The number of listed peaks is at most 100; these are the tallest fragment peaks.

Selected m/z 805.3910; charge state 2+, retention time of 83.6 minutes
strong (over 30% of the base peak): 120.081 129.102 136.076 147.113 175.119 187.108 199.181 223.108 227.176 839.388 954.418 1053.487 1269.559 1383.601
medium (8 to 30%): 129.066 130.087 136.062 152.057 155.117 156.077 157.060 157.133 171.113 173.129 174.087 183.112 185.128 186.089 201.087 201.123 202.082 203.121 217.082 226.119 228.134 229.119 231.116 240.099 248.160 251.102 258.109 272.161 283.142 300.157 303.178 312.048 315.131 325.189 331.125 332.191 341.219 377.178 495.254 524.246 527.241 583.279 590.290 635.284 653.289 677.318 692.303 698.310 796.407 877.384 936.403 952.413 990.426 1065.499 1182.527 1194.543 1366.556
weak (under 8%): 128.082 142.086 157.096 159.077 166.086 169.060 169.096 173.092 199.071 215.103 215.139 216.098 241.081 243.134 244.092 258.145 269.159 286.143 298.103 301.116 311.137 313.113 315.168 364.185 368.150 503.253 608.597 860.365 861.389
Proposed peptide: LINSEVDK(cm)EFSDR, moderate
Neutral mass: 1608.767 Da
Labelled peaks: 120.081 (imm F), 175.119 (y1), 199.181 (a2), 227.176 (b2), 313.113 (int NSE-H2O), 315.168 (int INS), 331.125 (int NSE), 341.219 (b3), 377.178 (y3), 524.246 (y4), 527.241 (y8 2+), 635.284 (y10 2+), 653.289 (y5), 692.303 (y11 2+), 839.388 (y6), 936.403 (y7-H2O), 954.418 (y7), 1053.487 (y8), 1182.527 (y9), 1269.559 (y10), 1383.601 (y11)

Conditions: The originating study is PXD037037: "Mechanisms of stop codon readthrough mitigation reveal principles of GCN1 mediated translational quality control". The study's record names Caenorhabditis elegans and Homo sapiens. Cleaved with trypsin. Fragmentation: HCD; instrument: Q Exactive HF.